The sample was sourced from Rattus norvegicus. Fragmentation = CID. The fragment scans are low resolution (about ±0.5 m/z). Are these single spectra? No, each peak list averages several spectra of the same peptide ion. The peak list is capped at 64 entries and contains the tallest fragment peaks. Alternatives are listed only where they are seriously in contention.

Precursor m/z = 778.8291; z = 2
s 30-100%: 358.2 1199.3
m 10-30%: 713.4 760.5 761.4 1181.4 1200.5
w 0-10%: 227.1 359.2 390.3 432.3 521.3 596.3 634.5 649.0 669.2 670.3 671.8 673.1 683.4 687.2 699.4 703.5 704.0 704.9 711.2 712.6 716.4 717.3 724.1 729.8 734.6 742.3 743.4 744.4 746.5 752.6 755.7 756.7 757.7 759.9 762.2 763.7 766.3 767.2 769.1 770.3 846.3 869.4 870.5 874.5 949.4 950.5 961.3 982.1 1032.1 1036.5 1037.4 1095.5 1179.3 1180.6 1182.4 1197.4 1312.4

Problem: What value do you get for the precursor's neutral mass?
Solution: 1555.644 Da, i.e. (m/z − 1.00728) × 2.

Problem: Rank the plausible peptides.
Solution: NHCGIASYCSYPEI
Confidence: 99%
Competing matches: -

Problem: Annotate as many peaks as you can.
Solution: {"358.2": "y3+", "521.3": "y4+", "711.2": "y6+", "874.5": "y7+", "596.3": "b6+", "683.4": "b7+", "846.3": "b8+", "949.4": "b9+", "1036.5": "b10+", "1199.3": "b11+", "713.4": "b13++", "1181.4": "b11-H2O+", "359.2": "y3+ 13C", "950.5": "b9+ 13C", "1037.4": "b10+ 13C", "1200.5": "b11+ 13C"}

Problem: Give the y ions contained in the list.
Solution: y3, y4, y6 and y7.